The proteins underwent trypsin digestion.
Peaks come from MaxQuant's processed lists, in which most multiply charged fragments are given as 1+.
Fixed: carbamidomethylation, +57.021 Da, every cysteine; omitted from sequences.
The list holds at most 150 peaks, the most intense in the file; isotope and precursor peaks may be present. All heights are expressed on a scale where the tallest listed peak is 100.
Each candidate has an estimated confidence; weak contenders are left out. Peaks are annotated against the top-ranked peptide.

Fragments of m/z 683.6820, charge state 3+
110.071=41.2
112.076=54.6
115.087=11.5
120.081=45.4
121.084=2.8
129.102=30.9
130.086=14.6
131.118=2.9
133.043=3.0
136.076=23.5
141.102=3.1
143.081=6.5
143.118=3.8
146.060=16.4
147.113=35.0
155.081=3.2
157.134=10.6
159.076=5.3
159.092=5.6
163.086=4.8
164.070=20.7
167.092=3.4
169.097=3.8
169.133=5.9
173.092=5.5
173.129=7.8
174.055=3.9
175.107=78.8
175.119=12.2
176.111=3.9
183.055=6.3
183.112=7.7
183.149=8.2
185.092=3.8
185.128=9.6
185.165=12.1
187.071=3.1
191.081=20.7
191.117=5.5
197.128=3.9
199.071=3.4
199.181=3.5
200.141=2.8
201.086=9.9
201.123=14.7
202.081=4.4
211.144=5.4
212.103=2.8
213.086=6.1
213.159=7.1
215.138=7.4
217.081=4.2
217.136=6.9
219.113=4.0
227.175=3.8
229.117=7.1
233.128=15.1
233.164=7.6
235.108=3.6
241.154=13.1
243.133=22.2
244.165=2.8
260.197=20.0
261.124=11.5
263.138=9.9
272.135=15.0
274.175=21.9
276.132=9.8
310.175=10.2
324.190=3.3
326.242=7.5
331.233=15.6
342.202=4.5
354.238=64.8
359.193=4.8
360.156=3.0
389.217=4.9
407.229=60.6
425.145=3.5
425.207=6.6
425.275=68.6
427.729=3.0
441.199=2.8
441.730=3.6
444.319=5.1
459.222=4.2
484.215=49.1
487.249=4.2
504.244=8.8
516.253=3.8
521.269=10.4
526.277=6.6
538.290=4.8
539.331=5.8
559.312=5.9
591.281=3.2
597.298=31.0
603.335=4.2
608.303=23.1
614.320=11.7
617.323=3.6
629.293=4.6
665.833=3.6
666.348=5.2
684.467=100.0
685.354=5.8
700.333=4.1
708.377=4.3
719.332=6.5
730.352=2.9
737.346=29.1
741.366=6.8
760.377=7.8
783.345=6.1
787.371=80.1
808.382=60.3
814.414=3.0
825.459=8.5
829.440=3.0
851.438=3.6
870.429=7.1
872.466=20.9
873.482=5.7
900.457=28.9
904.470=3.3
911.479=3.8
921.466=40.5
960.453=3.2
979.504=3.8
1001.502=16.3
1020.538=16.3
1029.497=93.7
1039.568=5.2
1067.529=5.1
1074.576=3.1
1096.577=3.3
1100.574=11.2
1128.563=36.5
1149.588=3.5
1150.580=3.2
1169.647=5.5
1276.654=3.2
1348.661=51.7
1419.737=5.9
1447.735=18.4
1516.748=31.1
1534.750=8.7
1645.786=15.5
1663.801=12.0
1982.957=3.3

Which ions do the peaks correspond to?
[(129.102, "y1-H2O"), (130.086, "y1-NH3"), (136.076, "imm. Y"), (147.113, "y1"), (159.092, "imm. W"), (272.135, "b2"), (310.175, "y2"), (324.190, "internal-LEV-H2O"), (342.202, "internal-LEV"), (389.217, "y3-H2O"), (407.229, "y3"), (441.199, "internal-DPDL"), (441.730, "b7-H2O^2+"), (484.215, "b4"), (504.244, "y4-NH3"), (521.269, "y4"), (591.281, "y5-NH3"), (597.298, "b5"), (608.303, "y5"), (719.332, "y6-H2O"), (737.346, "y6"), (787.371, "b6"), (808.382, "y7"), (870.429, "b15^2+"), (872.466, "a7"), (900.457, "b7"), (921.466, "y8"), (1001.502, "a8"), (1020.538, "y9"), (1029.497, "b8"), (1100.574, "a9"), (1128.563, "b9")]

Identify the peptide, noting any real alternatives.
RDPDLW[Trp->Kynurenin]LEVLAESNPYK (fairly high, 90%)

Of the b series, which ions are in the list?
b2, b4, b5, b6, b7, b8, b9 and b15.

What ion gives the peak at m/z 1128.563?
The peak at m/z 1128.563 belongs to b9, i.e. the first 9 residues (RDPDLWLEV), charge 1+.

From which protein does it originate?
Clathrin heavy chain (LOC118274453, A0A9R0EXF0, Spodoptera frugiperda), residues 958 to 974; number of other genes with the same peptide: 1.